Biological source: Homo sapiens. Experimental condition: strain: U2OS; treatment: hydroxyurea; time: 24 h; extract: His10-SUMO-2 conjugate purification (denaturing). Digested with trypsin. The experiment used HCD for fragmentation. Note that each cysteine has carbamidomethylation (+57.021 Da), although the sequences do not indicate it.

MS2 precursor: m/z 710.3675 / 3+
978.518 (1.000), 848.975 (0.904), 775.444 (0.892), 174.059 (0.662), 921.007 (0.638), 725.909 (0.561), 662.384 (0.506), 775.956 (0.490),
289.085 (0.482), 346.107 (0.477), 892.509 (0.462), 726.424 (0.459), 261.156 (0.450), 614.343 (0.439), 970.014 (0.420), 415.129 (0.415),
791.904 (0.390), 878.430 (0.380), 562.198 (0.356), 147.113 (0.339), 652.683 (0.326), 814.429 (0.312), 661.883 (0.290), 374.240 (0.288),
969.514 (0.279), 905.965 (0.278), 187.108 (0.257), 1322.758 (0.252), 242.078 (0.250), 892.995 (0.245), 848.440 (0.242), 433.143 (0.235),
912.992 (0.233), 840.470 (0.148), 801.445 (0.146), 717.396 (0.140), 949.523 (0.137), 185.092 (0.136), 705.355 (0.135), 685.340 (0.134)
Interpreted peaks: 147.113: y1+ | 174.059: b1+ | 187.108: internal SV | 261.156: y2+ | 289.085: b2+ | 346.107: b3+ | 374.240: y3+ | 415.129: b4-H2O+ | 433.143: b4+ | 562.198: b5-H2O+ | 614.343: y16+++ | 652.683: y17+++ | 661.883: y11++ | 717.396: y12-NH3++ | 725.909: y12++ | 726.424: y6-H2O+ | 775.444: y13++ | 840.470: y14-NH3++ | 848.975: y14++ | 878.430: b15++ | 921.007: y16++ | 969.514: y17-H2O++ | 970.014: y17-NH3++ | 978.518: y17++ | 1322.758: y11+
Suggested sequence: (ac)-MDGSFVQHSVRVLQELNK (99%)
Calculated mass: 2128.0735 Da
Error: +3.4 ppm
Cleavages seen: 10 of 17
Protein: Zinc finger and BTB domain-containing protein 48 (ZBTB48, P10074)
Position in protein: 1-18
Taxon: Homo sapiens
Precursor neutral mass: 2128.081 Da